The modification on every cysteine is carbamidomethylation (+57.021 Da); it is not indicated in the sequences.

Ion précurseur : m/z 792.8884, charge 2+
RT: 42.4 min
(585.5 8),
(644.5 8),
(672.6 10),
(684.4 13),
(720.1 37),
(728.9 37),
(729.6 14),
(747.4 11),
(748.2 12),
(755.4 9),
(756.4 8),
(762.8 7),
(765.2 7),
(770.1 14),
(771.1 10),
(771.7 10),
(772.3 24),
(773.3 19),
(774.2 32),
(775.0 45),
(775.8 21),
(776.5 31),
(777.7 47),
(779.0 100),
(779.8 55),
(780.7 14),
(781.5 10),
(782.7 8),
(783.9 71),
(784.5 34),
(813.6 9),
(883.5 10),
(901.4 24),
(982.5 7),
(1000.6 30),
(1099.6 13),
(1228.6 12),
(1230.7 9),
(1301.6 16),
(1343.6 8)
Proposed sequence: KIDEVVEQCEAHK - 0.99
Mods: only the fixed ones | Calculated monoisotopic mass: 1583.7614 Da | Mass error: +0.6 ppm | Matched intensity: 40% | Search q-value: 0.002 | Neutral mass: 1583.762 Da | Stretches of unproven order: Q8-E10, H12-K13
What each peak is:
585.5	b5
672.6	y11++
684.4	b6
720.1	b12++ or y12-H2O++
728.9	y12++
755.4	y6-NH3
772.3	y6
783.9	precursor-H2O++
813.6	b7
883.5	y7-H2O
901.4	y7
982.5	y8-H2O
1000.6	y8
1099.6	y9
1228.6	y10
1230.7	b10
1301.6	b11
1343.6	y11

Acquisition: organism=Saccharomyces cerevisiae. The sample: material: mother cells; treatment: alpha-factor synchronization; time: one cell cycle after G1 release; fraction: fraction 6. Protein cleavage by trypsin. Mass spectrometer: LTQ Orbitrap. MS2 resolution: low (0.5 m/z tolerance).